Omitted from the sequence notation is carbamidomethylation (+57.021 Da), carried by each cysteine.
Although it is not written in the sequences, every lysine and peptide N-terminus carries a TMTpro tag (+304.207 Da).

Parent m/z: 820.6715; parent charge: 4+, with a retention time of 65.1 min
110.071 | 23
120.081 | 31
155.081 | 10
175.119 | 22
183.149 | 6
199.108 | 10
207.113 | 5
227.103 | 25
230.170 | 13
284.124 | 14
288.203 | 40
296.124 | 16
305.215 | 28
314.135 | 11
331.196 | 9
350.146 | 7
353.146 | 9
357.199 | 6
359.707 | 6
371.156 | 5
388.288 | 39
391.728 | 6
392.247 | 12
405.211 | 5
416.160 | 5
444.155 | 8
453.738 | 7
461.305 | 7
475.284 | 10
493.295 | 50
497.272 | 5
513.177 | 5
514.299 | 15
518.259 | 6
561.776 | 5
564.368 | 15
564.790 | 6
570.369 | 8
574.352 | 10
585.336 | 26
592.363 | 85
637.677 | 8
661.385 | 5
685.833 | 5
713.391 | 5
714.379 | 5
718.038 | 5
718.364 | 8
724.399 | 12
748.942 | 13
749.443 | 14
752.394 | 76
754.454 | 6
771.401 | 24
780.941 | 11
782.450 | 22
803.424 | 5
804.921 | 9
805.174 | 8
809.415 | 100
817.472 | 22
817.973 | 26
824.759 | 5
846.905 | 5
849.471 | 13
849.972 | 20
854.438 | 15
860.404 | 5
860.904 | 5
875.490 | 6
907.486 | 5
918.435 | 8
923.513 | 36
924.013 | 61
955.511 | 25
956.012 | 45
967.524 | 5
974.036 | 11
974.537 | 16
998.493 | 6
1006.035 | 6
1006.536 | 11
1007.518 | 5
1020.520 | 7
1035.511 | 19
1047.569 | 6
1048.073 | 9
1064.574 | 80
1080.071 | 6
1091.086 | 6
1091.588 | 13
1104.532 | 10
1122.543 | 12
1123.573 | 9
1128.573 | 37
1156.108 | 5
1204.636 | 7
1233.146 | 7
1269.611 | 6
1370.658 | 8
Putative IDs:
- STVCGPESFTPDHKPLM(ox)GEAPELR (firm, 99%)
Elemental formula: C130[13C]14H229N33[15N]4O45S2
Precursor mass error: +0.2 ppm
Source protein: Sarcosine dehydrogenase, mitochondrial (Sardh, Q99LB7)
Residues: 379-402
Protein's organism: Mus musculus
Order not fixed by the main ion series: P6-E7, P11-D12, P15-L16, P21-E22
Assignments: {"immonium H": 110.071, "immonium F": 120.081, "internal-GP": 155.081, "y1": 175.119, "internal-TP": 199.108, "internal-PE": 227.103, "internal-GPE": 284.124, "y2": 288.203, "internal-PES-H2O": 296.124, "whole tag": 305.215, "internal-PES": 314.135, "internal-PDH": 350.146, "internal-GPES": 371.156, "b1": 392.247, "internal-CGPE": 444.155, "b2-H2O": 475.284, "b2": 493.295, "y4-NH3": 497.272, "y4": 514.299, "a3": 564.368, "y10 2+": 564.790, "internal-HK": 570.369, "b3-H2O": 574.352, "y5": 585.336, "b3": 592.363, "y6": 714.379, "b14 3+": 718.038, "a4": 724.399, "y11-CH4SO 2+": 748.942, "y11-CH4SO 2+ isotope": 749.443, "b4": 752.394, "y7": 771.401, "y11 2+": 780.941, "internal-PDHK": 782.450, "b5": 809.415, "y12-CH4SO 2+": 817.472, "y12-CH4SO 2+ isotope": 817.973, "y12 2+": 849.471, "y12 2+ isotope": 849.972, "y8-CH4SO": 854.438, "b13 2+": 860.404, "b13 2+ isotope": 860.904, "y8": 918.435, "y14-CH4SO 2+": 923.513, "y14-CH4SO 2+ isotope": 924.013, "y14 2+": 955.511, "y14 2+ isotope": 956.012, "y9-CH4SO": 967.524, "y15-CH4SO 2+": 974.036, "y15-CH4SO 2+ isotope": 974.537, "y15 2+": 1006.035, "y15 2+ isotope": 1006.536, "a7": 1007.518, "b7": 1035.511, "y10-CH4SO": 1064.574, "b8-H2O": 1104.532, "b8": 1122.543, "y10": 1128.573, "b9": 1269.611, "b10": 1370.658}

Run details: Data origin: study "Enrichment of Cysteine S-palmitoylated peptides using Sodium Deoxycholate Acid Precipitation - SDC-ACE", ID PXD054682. Organisms in this study: Acyrthosiphon pisum and Mus musculus. Conditions of this sample: material: tissue membrane protein fraction (pooled TMT mix of six tissues); tmt channels: kidney, heart, brain, liver, brown adipose tissue, white adipose tissue (2 replicates each), tissue mixture; extract: SDC-ACE enriched de-palmitoylated peptides; method: TMTpro labelling, high pH RP fractionation, Orbitrap Exploris 480, HCD; fraction: high pH fraction 05. The digesting enzyme was trypsin. Peptides were fragmented with HCD.